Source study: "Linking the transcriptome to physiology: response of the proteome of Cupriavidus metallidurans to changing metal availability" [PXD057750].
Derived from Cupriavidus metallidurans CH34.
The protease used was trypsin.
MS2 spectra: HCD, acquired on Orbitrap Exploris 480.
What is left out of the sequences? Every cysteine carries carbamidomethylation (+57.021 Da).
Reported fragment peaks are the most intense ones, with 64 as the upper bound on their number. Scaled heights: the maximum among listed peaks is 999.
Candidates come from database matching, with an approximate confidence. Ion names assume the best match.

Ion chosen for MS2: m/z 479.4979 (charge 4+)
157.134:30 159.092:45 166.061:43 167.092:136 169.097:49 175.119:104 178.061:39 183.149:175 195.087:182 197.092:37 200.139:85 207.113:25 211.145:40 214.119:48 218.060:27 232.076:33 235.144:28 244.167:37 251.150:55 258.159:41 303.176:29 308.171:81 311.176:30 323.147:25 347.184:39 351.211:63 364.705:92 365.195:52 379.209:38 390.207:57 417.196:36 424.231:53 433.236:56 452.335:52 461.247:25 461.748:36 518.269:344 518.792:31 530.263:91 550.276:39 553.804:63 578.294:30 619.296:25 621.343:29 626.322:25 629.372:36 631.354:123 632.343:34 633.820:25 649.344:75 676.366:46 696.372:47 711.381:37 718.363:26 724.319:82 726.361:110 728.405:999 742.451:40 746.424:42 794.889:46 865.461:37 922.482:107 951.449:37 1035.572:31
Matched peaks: 728.405: y_8 | 518.269: y_6 | 195.087: int(HG) | 183.149: int(PI-CO) | 167.092: int(HG-CO) | 631.354: y_7 | 726.361: y_16++ | 922.482: y_10 | 175.119: y_1 | 364.705: y_8++ | 530.263: y_17+++ | 308.171: y_10+++ | 649.344: b_7 | 553.804: y_12++ | 390.207: y_4 | 433.236: y_9++ | 251.150: int(IH) | 424.231: y_9-H2O++ | 365.195: int(NIH) | 214.119: b_2 | 794.889: y_17++ | 211.145: int(PI) | 379.209: int(ALGH) | 865.461: y_9 | 711.381: y_8-NH3 | 197.092: b_2-NH3 | 461.748: y_10++ | 232.076: int(AC) | 1035.572: y_11 | 578.294: b_6 | 303.176: y_3 | 621.343: a_7 | 461.247: y_5 | 633.820: y_13++ | 323.147: int(HGGA)
Candidate sequences:
* VNIHGGACALGHPIGASGAR [high, 99%]
Formula: C80H131N29O24S; Monoisotopic mass: 1913.9642 Da; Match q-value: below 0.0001; Protein match: Acetyl-CoA acetyltransferase (atoB, Q1LS84); Protein's organism: Cupriavidus metallidurans